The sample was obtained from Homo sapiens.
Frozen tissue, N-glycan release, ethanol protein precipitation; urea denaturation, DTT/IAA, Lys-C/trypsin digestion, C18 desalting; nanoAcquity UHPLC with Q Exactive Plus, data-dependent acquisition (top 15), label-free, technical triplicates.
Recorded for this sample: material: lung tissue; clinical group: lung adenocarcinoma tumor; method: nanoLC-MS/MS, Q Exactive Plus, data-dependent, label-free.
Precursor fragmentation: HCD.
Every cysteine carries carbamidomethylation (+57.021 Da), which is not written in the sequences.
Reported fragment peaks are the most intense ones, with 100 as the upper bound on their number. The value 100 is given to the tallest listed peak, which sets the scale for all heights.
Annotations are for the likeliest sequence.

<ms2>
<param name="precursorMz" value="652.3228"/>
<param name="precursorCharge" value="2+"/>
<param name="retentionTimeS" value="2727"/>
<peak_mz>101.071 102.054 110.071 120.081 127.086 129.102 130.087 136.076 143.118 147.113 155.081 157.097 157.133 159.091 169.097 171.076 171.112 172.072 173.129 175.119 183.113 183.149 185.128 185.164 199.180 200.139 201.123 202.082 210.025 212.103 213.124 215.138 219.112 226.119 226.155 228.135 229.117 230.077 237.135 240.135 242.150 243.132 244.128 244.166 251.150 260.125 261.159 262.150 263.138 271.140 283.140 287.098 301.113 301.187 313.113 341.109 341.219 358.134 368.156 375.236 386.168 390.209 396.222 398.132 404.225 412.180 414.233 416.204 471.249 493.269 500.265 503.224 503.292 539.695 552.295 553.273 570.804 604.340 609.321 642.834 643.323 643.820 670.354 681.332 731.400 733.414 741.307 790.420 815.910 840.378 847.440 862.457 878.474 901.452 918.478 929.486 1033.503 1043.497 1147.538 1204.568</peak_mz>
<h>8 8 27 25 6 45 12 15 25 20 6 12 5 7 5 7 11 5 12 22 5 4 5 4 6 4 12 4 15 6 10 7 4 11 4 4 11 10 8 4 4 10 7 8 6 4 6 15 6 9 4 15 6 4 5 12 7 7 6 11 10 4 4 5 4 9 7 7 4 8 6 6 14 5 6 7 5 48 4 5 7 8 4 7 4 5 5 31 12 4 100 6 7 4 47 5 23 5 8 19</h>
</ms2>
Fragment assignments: y1 = 175.12, y2 = 262.15, y3 = 375.24, y4 = 503.29, y5 = 604.34, y6 = 790.42, y7 = 847.44, y8 = 918.48, y9 = 1033.50, y10 = 1147.54, y11 = 1204.57, b2 = 157.10, b3 = 271.14, b4 = 386.17, y8-NH3 = 901.45, b4-H2O = 368.16, a2 = 129.10, parent-H2O^2+ = 643.32, internal GN = 172.07, internal IS-CO = 173.13, internal IS-H2O = 183.11, internal IS = 201.12, internal ND-CO = 202.08, internal ND = 230.08, internal QI = 242.15, internal GND = 287.10, internal NDA = 301.11, internal GNDA = 358.13, imm Q = 101.07, imm W = 159.09, parent-H2O^2+ M+1 = 643.82
Plausible peptides:
1) VGNDAGWTQISR (prob. 0.99)
Mass error: -0.5 ppm | Protein match: 2-hydroxyacyl-CoA lyase 2 (ILVBL, A1L0T0) | Species: Homo sapiens | Observed mass: 1302.631 Da | Stretches of unproven order: none